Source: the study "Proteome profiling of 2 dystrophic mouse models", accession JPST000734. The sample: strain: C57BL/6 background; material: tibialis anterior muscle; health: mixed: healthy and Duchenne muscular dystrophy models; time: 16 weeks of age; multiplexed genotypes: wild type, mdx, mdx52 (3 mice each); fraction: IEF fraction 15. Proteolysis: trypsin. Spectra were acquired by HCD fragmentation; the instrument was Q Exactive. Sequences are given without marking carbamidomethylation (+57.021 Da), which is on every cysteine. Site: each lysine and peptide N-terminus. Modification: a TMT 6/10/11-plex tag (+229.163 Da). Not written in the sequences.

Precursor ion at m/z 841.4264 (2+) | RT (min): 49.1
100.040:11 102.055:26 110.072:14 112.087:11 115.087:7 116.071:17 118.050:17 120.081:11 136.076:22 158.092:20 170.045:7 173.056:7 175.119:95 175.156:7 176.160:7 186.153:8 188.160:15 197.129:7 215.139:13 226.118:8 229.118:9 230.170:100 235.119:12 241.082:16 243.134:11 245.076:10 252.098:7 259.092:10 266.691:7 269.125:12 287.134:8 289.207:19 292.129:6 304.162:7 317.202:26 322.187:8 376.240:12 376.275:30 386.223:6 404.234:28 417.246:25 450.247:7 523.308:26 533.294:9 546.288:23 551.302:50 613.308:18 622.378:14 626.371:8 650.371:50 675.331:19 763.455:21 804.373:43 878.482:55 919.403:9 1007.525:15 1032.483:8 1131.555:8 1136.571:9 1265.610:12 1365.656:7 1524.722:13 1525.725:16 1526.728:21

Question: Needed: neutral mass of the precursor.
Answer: In daltons, 1680.838, from (m/z − 1.00728) × 2.

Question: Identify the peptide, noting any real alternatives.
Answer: SSFVLDEEELER (confidence 99%)

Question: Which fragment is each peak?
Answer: immonium E at 102.055, immonium R-NH3 at 112.087, immonium F at 120.081, y1-NH3 at 158.092, y1 at 175.119, internal EL-CO at 215.139, internal LD at 229.118, tag ion at 230.170, internal EE-H2O at 241.082, internal EL at 243.134, internal DE at 245.076, internal EE at 259.092, y2-NH3 at 287.134, a1 at 289.207, y2 at 304.162, b1 at 317.202, a2 at 376.240, b2-H2O at 386.223, b2 at 404.234, y3 at 417.246, a3 at 523.308, b3-H2O at 533.294, y4 at 546.288, b3 at 551.302, a4 at 622.378, b4 at 650.371, y5 at 675.331, b5 at 763.455, y6 at 804.373, b6 at 878.482, y7 at 919.403, b7 at 1007.525, y8 at 1032.483, y9 at 1131.555, b8 at 1136.571, b9 at 1265.610, y11 at 1365.656

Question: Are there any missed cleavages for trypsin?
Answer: Missed cleavages: none.

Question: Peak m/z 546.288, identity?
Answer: Ion y4 is the peak at m/z 546.288: the last 4 residues (ELER), charge 1+.

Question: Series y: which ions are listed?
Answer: y1, y2, y3, y4, y5, y6, y7, y8, y9 and y11.